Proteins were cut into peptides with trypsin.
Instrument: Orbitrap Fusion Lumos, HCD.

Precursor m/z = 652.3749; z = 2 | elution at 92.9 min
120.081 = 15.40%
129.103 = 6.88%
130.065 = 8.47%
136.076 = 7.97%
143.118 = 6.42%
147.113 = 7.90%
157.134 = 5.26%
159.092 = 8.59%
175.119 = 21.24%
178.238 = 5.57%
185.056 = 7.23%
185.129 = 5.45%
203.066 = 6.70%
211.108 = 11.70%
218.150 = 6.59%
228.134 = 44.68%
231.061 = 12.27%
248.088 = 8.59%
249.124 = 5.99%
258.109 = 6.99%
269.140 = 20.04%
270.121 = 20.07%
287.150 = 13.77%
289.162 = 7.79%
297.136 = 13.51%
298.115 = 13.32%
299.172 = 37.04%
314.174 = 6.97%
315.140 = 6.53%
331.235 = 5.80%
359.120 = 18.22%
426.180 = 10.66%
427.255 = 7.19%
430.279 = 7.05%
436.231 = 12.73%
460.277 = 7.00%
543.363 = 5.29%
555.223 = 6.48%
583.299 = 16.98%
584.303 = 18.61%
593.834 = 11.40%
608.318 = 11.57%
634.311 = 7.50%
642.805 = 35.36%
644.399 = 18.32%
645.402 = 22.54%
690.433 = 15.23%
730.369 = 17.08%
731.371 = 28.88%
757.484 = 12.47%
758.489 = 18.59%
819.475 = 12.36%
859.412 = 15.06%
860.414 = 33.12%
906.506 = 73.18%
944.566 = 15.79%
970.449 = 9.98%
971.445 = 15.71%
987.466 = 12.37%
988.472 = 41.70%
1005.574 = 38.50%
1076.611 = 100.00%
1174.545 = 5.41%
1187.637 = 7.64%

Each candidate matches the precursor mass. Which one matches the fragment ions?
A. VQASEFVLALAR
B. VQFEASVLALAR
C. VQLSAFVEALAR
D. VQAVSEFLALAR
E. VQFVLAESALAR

Candidate D: VQAVSEFLALAR.

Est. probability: 99%
Peak annotations:
| m/z | ion |
|---|---|
| 175.119 | y1 |
| 430.279 | y4 |
| 543.363 | y5 |
| 690.433 | y6 |
| 819.475 | y7 |
| 906.506 | y8 |
| 1005.574 | y9 |
| 1076.611 | y10 |
| 228.134 | b2 |
| 299.172 | b3 |
| 1187.637 | y11-NH3 |
| 593.834 | y11-H2O++ |
| 211.108 | b2-NH3 |
| 120.081 | immonium F |
Likely interfering peptide: DDQWIAIELAK/2 at m/z 651.34, with y1 147.113, y2 218.150, b2 231.061, y3 331.235, b3 359.120, y4 460.277, y6 644.399, y7 757.484, b8 971.445